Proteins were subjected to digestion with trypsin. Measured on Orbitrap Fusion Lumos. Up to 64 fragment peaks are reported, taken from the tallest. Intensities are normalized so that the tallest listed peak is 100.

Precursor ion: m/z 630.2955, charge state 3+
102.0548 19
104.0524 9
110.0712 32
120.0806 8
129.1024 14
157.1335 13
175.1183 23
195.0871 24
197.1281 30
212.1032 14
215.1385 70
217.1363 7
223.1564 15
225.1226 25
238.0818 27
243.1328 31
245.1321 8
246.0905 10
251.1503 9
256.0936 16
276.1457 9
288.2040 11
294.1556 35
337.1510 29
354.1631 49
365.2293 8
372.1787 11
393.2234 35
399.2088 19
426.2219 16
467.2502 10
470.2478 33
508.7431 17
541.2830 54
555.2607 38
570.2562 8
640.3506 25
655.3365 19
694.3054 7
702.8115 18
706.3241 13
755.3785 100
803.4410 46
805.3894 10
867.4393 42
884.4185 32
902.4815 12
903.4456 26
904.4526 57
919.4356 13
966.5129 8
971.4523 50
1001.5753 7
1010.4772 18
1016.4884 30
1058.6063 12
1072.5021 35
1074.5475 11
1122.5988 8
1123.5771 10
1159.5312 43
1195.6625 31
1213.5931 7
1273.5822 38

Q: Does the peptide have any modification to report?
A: No reportable modification.

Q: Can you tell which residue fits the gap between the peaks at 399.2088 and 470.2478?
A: The difference is 71.0390, which corresponds to alanine (A), residue mass 71.0371.

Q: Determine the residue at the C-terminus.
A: Arginine, R.

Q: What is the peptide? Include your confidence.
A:
- ELELMNSTSEDVAASHR (very high)

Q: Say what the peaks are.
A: {"y7": 755.38, "a2": 215.14, "y5": 541.28, "y9": 971.45, "b3-H2O": 354.16, "y11": 1159.53, "y12": 1273.58, "y10": 1072.50, "y4": 470.25, "y8": 884.42, "immonium H": 110.07, "b2": 243.13, "b2-H2O": 225.12, "y6": 640.35, "y1": 175.12, "a1": 102.05, "y3": 399.21, "y13++": 702.81, "b3": 372.18, "int MN": 246.09, "b4-H2O": 467.25, "immonium M": 104.05, "int LM": 245.13, "int LM-CO": 217.14}

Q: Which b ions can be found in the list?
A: b2 and b3.

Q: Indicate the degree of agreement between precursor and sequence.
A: Calculation gives m/z 630.2950, hence an error of +0.7 ppm.

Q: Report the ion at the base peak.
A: The identity of the m/z 755.3785 peak is y7: the last 7 residues (DVAASHR), charge 1+.